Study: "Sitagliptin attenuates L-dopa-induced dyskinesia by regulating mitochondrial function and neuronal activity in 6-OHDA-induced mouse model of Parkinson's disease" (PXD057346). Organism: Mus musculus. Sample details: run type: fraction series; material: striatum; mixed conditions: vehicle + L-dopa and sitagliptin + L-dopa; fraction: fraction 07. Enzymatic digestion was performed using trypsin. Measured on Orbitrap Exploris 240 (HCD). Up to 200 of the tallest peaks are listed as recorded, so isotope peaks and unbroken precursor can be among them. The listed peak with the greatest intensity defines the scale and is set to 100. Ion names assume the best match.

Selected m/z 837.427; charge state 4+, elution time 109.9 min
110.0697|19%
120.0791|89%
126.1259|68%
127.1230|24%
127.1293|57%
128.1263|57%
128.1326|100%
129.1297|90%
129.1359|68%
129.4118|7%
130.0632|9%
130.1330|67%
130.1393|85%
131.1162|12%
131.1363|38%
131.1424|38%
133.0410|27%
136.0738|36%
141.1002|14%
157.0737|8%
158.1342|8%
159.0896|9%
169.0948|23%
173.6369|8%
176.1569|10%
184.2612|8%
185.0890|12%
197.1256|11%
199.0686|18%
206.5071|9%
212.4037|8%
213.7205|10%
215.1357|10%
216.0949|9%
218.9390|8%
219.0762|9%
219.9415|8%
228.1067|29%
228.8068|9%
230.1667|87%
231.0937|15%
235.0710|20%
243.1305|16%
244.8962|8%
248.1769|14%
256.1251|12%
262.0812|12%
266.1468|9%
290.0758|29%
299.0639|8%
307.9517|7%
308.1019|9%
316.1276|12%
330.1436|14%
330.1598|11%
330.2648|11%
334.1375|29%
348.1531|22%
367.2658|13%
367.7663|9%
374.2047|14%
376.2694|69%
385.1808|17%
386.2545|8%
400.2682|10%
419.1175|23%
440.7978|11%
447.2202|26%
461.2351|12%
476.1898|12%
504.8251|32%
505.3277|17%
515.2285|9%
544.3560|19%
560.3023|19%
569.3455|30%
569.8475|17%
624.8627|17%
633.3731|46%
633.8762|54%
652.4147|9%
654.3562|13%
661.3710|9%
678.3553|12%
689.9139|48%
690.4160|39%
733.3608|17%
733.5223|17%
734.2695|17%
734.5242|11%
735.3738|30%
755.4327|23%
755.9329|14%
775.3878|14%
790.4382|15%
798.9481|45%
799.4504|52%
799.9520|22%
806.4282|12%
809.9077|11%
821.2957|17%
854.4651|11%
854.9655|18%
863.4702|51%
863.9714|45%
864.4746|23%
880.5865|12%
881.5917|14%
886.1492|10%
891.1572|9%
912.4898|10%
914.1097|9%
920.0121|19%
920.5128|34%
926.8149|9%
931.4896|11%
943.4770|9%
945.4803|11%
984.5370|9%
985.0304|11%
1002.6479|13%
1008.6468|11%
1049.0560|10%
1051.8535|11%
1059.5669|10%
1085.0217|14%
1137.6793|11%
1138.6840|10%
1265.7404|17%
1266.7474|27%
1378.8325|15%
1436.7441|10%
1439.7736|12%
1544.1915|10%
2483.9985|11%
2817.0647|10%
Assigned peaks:
376.2694 → y(1)
733.5223 → y(2)
367.2658 → y(2)^2
880.5865 → y(3)
440.7978 → y(3)^2
1008.6468 → y(4)
504.8251 → y(4)^2
1137.6793 → y(5)
569.3455 → y(5)^2
1265.7404 → y(6)
633.3731 → y(6)^2
1378.8325 → y(7)
689.9139 → y(7)^2
755.4327 → y(8)^2
798.9481 → y(9)^2
863.4702 → y(10)^2
920.0121 → y(11)^2
984.5370 → y(12)^2
1049.0560 → y(13)^2
334.1375 → b(3)
447.2202 → b(4)
560.3023 → b(5)
775.3878 → b(7)
943.4770 → b(9)
624.8627 → y(6)-NH3^2
790.4382 → y(9)-NH3^2
854.4651 → y(10)-H2O^2
854.9655 → y(10)-NH3^2
169.0948 → b(2)-H2O
316.1276 → b(3)-H2O
256.1251 → int(SPA)
330.1436 → int(SM[Oxidation]I-H2O)
330.1598 → int(LES)
348.1531 → int(SM[Oxidation]I)
374.2047 → int(M[Oxidation]IL)
419.1175 → int(C[Carbamidomethyl]EE)
461.2351 → int(SM[Oxidation]IL)
476.1898 → int(PAFC[Carbamidomethyl])
734.2695 → int(PAFC[Carbamidomethyl]EE)
120.0791 → imm(F)
133.0410 → imm(C(cam))
230.1667 → cleaved tag
126.1259 → tag reporter
127.1230 → tag reporter
127.1293 → tag reporter
128.1263 → tag reporter
128.1326 → tag reporter
129.1297 → tag reporter
129.1359 → tag reporter
130.1330 → tag reporter
130.1393 → tag reporter
131.1363 → tag reporter
131.1424 → tag reporter
367.7663 → y(2)^2 13C
505.3277 → y(4)^2 13C
569.8475 → y(5)^2 13C
633.8762 → y(6)^2 13C
690.4160 → y(7)^2 13C
734.5242 → y(2) 13C
755.9329 → y(8)^2 13C
799.4504 → y(9)^2 13C
799.9520 → y(9)^2 13C2
863.9714 → y(10)^2 13C
864.4746 → y(10)^2 13C2
920.5128 → y(11)^2 13C
985.0304 → y(12)^2 13C
1138.6840 → y(5) 13C
Top hit: VSM[Oxidation]ILQSPAFC[Carbamidomethyl]EELESMIQEQFK[TMT6plex]K[TMT6plex]
Probability correct: 0.99
Mods: oxidation on M3, carbamidomethylation on C11, a TMT 6/10/11-plex tag on K23 and a TMT 6/10/11-plex tag on K24
Calculated monoisotopic mass: 3345.7065 Da
Intensity explained: 71%
Cleavages seen: 18 of 23
Source protein: Alpha-adducin (Add1, Q9QYC0)
Species: Mus musculus